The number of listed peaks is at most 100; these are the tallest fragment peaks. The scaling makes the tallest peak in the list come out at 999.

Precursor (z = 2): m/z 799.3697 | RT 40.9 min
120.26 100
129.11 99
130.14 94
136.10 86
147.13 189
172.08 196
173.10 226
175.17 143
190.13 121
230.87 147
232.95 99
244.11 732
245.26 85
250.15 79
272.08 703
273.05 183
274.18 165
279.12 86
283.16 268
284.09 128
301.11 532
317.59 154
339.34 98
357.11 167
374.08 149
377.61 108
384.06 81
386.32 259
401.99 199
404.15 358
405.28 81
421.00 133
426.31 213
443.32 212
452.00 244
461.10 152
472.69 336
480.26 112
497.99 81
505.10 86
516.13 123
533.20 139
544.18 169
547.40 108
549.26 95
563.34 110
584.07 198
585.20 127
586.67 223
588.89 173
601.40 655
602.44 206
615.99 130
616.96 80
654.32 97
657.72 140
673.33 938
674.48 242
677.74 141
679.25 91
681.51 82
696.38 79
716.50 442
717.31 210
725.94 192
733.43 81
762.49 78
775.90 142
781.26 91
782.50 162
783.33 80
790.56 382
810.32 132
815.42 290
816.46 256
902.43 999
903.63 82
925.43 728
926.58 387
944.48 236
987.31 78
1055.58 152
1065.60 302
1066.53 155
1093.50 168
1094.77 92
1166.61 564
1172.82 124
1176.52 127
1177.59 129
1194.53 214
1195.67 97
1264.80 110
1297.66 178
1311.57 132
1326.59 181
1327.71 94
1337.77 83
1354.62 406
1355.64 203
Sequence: FYDLDRDPATC[Carbamidomethyl]PK
How sure: near certain
Close rivals: -
PTMs: carbamidomethylation on C11
Formula: C70H104N18O23S
Theoretical neutral mass: 1596.7242 Da
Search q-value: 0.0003
Precursor neutral mass: 1596.725 Da
Peak identities: {"y1-H2O": 129.11, "Imm-Y": 136.10, "y1": 147.13, "y2": 244.11, "a2": 283.16, "y3": 404.15, "y3 13C": 405.28, "b3": 426.31, "y8++": 472.69, "y4": 505.10, "b5": 654.32, "y6": 673.33, "y6 13C": 674.48, "y12++": 725.94, "parent-H2O++": 790.56, "b6": 810.32, "b7": 925.43, "b7 13C": 926.58, "y8": 944.48, "b9": 1093.50, "b10-H2O": 1176.52, "b10": 1194.53, "b10 13C": 1195.67, "a11": 1326.59, "b11": 1354.62, "b11 13C": 1355.64}

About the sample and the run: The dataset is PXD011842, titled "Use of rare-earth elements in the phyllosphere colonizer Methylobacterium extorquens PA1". Sample: Methylorubrum extorquens PA1. Experimental condition: strain: PA1; material: bacterial cells. Protease for the digest: trypsin. Instrument = Orbitrap Fusion; fragmentation = HCD. The fragment scans are low resolution (about ±0.5 m/z).